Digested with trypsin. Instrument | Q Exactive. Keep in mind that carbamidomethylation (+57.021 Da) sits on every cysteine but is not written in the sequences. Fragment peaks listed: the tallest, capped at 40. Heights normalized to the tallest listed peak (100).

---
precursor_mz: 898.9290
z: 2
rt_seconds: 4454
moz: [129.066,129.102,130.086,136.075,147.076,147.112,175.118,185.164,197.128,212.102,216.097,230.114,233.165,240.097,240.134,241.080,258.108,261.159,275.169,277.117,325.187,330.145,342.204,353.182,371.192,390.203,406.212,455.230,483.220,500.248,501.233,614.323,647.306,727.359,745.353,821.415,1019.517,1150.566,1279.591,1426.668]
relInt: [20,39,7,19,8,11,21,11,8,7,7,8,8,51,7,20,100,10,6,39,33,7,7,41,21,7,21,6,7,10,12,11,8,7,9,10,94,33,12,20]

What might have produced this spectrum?
EQIFEMPTSGSAIMQK [0.99]

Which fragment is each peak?
m/z 147.11: y1
m/z 275.17: y2
m/z 406.21: y3
m/z 821.42: y8
m/z 1019.52: y10
m/z 1150.57: y11
m/z 1279.59: y12
m/z 1426.67: y13
m/z 258.11: b2
m/z 371.19: b3
m/z 647.31: b5
m/z 129.10: y1-H2O
m/z 130.09: y1-NH3
m/z 240.10: b2-H2O
m/z 241.08: b2-NH3
m/z 353.18: b3-H2O
m/z 500.25: b4-H2O
m/z 501.23: b4-NH3
m/z 230.11: a2
m/z 216.10: internal GSA
m/z 233.17: internal IF-CO
m/z 261.16: internal IF
m/z 277.12: internal FE
m/z 390.20: internal IFE

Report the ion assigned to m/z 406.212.
The peak at m/z 406.212 is assigned to y3, which represents the last 3 residues (MQK), charge 1+.